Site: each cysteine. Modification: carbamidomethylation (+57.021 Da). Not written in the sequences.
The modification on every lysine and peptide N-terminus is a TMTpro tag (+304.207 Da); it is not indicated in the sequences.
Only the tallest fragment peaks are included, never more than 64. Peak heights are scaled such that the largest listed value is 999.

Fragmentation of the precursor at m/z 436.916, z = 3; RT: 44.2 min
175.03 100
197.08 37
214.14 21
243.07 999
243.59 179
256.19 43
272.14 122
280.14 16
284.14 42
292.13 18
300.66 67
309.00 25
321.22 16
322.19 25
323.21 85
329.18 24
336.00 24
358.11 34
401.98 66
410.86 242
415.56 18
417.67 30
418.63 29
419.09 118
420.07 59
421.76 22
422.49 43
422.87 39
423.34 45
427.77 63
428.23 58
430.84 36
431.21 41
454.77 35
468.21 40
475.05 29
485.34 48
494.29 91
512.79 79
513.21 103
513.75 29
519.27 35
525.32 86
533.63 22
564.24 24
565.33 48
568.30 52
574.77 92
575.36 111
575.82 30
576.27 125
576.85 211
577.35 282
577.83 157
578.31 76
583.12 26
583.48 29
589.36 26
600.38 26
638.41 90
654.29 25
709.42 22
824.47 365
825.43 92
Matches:
1) YGLADGRPR - 99%
PTMs: only the fixed ones; Bonds covered: 7 of 8; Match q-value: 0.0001; Neutral mass: 1307.726 Da; Order not shown by the fragments: Y1-G2
Interpreted peaks:
243.07  y4^2
824.47  b5
272.14  y2
175.03  y1
825.43  b5 M+1
638.41  b3
525.32  b2
300.66  y5^2
428.23  y3
485.34  y4
519.27  b7^2
600.38  y5
709.42  b4

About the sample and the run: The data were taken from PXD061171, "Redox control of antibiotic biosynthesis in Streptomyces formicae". Organism of origin: Streptomyces formicae. Experimental condition: material: whole-cell biomass; medium: SFM agar; time: 5 days growth. The digest was prepared with trypsin. Fragmentation by CID; spectra measured on Orbitrap Eclipse. Fragments were measured at unit resolution, so match them within 0.5 m/z.